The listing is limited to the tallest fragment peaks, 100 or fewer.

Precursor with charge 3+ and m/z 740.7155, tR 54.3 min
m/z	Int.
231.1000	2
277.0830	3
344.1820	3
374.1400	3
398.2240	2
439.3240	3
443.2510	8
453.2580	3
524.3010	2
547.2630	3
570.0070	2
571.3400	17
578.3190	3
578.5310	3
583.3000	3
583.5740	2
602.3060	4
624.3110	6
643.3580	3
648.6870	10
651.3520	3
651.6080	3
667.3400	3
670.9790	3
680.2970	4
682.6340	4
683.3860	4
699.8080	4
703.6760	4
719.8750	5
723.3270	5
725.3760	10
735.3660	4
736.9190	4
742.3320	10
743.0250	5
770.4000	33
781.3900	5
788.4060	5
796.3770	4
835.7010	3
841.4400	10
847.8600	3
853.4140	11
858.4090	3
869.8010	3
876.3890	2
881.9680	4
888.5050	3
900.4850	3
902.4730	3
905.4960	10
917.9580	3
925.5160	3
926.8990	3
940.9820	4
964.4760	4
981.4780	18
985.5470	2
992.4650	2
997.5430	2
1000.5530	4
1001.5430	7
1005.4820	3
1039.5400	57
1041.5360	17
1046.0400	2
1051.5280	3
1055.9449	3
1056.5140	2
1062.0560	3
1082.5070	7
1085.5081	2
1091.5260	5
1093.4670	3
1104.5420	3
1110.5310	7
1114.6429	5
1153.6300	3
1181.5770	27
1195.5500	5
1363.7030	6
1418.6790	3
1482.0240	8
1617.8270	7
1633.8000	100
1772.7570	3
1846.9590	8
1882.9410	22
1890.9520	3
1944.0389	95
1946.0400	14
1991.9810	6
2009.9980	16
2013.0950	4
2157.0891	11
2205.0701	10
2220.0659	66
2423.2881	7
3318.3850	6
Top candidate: M[+15.9949]EPPASKVPEVPTAPATDAAPK, probability 90%
Elemental formula: C97H158N24O33S
Share of listed intensity explained: 32%
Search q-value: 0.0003
Protein: Septin-9 (SEPTIN9, Q9UHD8)
Location: 165-186
Protein's organism: Homo sapiens
Neutral mass: 2219.125 Da
Identified fragments: y20 = 1944.0389, y11 = 1039.5400, y8 = 770.4000, b11 = 1181.5770, b21-CH4SO = 2009.9980, y20+++ = 648.6870, y9 = 841.4400, y19 = 1846.9590, b10 = 1082.5070, y6 = 602.3060, b3 = 374.1400, b2 = 277.0830, b18++ = 917.9580

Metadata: Source species: Homo sapiens. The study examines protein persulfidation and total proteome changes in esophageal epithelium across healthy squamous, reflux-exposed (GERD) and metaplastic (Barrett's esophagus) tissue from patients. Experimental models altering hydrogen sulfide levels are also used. Proteolytic enzyme: trypsin. Recorded on timsTOF Pro 2.